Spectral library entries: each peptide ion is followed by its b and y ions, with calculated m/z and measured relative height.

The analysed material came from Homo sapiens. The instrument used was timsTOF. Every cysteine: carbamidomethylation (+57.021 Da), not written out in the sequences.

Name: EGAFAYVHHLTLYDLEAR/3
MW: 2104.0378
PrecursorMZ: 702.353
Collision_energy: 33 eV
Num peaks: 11
187.071 68 b2
383.690 20 y6(2+)
476.214 53 b5
488.283 100 y4
766.373 66 y6
815.423 93 y13(2+)
850.941 27 y14(2+)
924.476 79 y15(2+)
988.505 21 y17(2+)
1093.589 9 y9
1230.648 47 y10

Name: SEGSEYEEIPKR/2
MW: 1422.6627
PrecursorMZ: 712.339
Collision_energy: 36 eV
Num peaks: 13
274.103 22 b3
361.135 45 b4
400.267 49 y3
513.351 100 y4
642.393 55 y5
771.436 60 y6
782.284 42 b7
911.326 65 b8
934.499 34 y7
1024.411 14 b9
1063.542 21 y8
1150.574 20 y9
1207.595 19 y10

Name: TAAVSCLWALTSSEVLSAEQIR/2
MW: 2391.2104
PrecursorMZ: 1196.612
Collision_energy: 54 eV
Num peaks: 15
545.304 58 y4
590.260 97 b6
616.341 87 y5
703.344 72 b7
703.373 45 y6
816.457 100 y7
889.424 36 b8
915.526 71 y8
960.461 33 b9
1073.545 69 b10
1131.600 9 y10
1174.593 70 b11
1218.632 22 y11
1319.680 47 y12
1503.801 9 y14

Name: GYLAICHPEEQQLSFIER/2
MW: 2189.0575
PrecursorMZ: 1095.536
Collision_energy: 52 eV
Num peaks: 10
221.092 100 b2
334.176 58 b3
405.213 96 b4
518.297 25 b5
564.314 65 y4
678.328 45 b6
764.430 85 y6
815.387 93 b7
1020.547 91 y8
1375.685 10 y11

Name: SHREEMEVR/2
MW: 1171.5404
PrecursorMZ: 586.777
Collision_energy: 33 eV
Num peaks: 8
274.187 100 y2
534.270 84 y4
639.284 53 b5
663.313 58 y5
770.325 90 b6
792.356 64 y6
899.368 54 b7
998.436 50 b8

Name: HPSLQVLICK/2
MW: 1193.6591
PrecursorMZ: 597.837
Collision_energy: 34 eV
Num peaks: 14
235.119 51 b2
307.143 98 y2
322.151 39 b3
420.228 100 y3
533.312 57 y4
563.294 18 b5
632.380 42 y5
662.362 42 b6
775.446 62 b7
873.523 38 y7
888.530 27 b8
960.555 51 y8
1048.561 63 b9
1057.607 50 y9

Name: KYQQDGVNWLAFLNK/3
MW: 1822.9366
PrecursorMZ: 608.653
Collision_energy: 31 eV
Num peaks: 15
261.156 47 y2
332.158 58 b5(2+)
374.240 65 y3
420.224 42 b3
560.265 63 b9(2+)
592.345 63 y5
663.310 57 b5
705.429 51 y6
720.331 31 b6
766.896 100 y13(2+)
819.400 65 b7
891.509 39 y7
933.442 45 b8
1005.552 52 y8
1119.522 37 b9